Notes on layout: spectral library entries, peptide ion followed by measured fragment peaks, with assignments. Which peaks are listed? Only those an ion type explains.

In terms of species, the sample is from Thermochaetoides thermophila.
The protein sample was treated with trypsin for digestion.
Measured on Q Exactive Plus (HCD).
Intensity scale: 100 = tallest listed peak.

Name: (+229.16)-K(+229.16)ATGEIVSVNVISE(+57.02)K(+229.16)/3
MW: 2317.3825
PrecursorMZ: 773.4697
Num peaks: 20
230.170 100 cleaved tag
376.274 60 y1
473.293 40 b5²⁺
529.316 87 y7-NH3²⁺
529.833 28 b6²⁺
562.349 14 y2
579.368 34 b7²⁺
613.878 30 b8-H2O²⁺
622.881 42 b8²⁺
649.369 50 y3
663.409 21 b9-H2O²⁺
672.418 18 b9²⁺
729.440 60 b10²⁺
762.451 45 y4
778.971 14 b11²⁺
779.475 16 b11²⁺ isotope
861.519 11 y5
945.579 10 b5
975.570 17 y6
1161.667 14 y8
ID confidence: 0.90

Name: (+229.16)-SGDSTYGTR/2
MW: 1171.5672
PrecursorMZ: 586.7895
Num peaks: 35
112.087 9 Imm-R-NH3
136.075 25 Imm-Y
158.092 16 y1-NH3
159.076 6 internal GT
175.118 55 y1
230.169 39 cleaved tag
259.139 14 y2-NH3
276.166 3 y2
289.206 5 a1
316.160 18 y3-NH3
317.201 11 b1
333.186 5 y3
374.222 3 b2
479.224 10 y4-NH3
489.249 78 b3
496.250 7 y4
558.271 4 b4-H2O
576.280 12 b4
577.783 42 precursor-H2O²⁺
597.296 4 y5
649.337 14 a5
659.319 15 b5-H2O
666.318 4 y6-H2O
677.329 56 b5
684.329 100 y6
799.354 4 y7
812.400 16 a6
822.376 4 b6-H2O
840.391 36 b6
856.378 22 y8
869.419 2 a7
897.413 43 b7
970.464 8 a8
980.444 4 b8-H2O
998.454 29 b8
ID confidence: 0.99

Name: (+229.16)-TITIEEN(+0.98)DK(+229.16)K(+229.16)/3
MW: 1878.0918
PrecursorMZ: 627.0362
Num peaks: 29
230.170 59 cleaved tag
303.222 5 a1
331.217 21 b1
367.269 57 y2²⁺
376.275 19 y1
416.306 4 a2
424.783 100 y3²⁺
444.301 17 b2
473.785 3 y4-NH3²⁺
482.296 24 y4²⁺
545.349 16 b3
546.817 13 y5²⁺
602.334 4 y6-H2O²⁺
611.339 8 y6²⁺
621.035 28 precursor-H2O³⁺
658.433 10 b4
667.882 9 y7²⁺
718.406 20 y8²⁺
733.531 5 y2
752.416 5 b9²⁺
774.947 27 y9²⁺
787.475 17 b5
848.559 4 y3
916.518 14 b6
963.584 7 y4
1031.544 50 b7
1092.632 3 y5
1146.570 24 b8
1221.672 5 y6
ID confidence: 0.99

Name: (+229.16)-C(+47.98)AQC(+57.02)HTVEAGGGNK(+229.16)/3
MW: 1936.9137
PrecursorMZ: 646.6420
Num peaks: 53
110.071 15 Imm-H
173.128 4 internal TV-CO
201.123 3 internal TV
221.103 3 internal HT-H2O
230.169 29 cleaved tag
239.113 5 internal HT
270.101 3 internal C(+57.02)H-CO
298.096 13 internal C(+57.02)H
376.274 13 y1
381.133 9 internal C(+57.02)HT-H2O
381.162 53 b1
399.142 6 internal C(+57.02)HT
430.665 4 b5-NH3²⁺
439.177 17 b5²⁺
452.200 25 b2
480.695 44 b6-H2O²⁺
489.701 21 b6²⁺
490.317 11 y2
498.212 3 internal C(+57.02)HTV
530.230 12 b7-H2O²⁺
539.233 5 b7²⁺
547.338 17 y3
580.260 40 b3
590.815 7 y10-H2O²⁺
594.750 3 b8-H2O²⁺
595.246 8 b8-NH3²⁺
599.820 6 y10²⁺
603.756 14 b8²⁺
604.360 34 y4
639.275 3 b9²⁺
644.357 3 y5-NH3
661.381 100 y5
670.832 6 y11-H2O²⁺
679.837 9 y11²⁺
715.394 2 y6-NH3
732.419 75 y6
734.860 3 y12-H2O²⁺
735.355 3 y12-NH3²⁺
740.288 12 b4
770.378 6 y13-H2O²⁺
779.383 9 y13²⁺
843.451 12 y7-H2O
849.349 3 a5
861.461 85 y7
877.345 3 b5
960.385 4 b6-H2O
960.528 32 y8
978.393 3 b6
1043.561 4 y9-H2O
1059.454 3 b7-H2O
1061.575 19 y9
1077.463 2 b7
1206.504 2 b8
ID confidence: 0.90

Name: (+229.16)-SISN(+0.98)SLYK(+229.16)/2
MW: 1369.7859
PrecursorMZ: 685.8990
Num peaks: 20
136.075 7 Imm-Y
230.170 100 cleaved tag
289.207 6 a1
317.201 23 b1
376.275 89 y1
402.290 8 a2
430.285 13 b2
517.317 8 b3
539.338 21 y2
632.344 46 b4
652.421 8 y3
676.894 18 precursor-H2O²⁺
719.374 17 b5
739.455 42 y4
804.467 7 a6
832.461 19 b6
854.487 9 y5
941.512 27 y6
995.529 12 b7
1054.605 11 y7
ID confidence: 0.99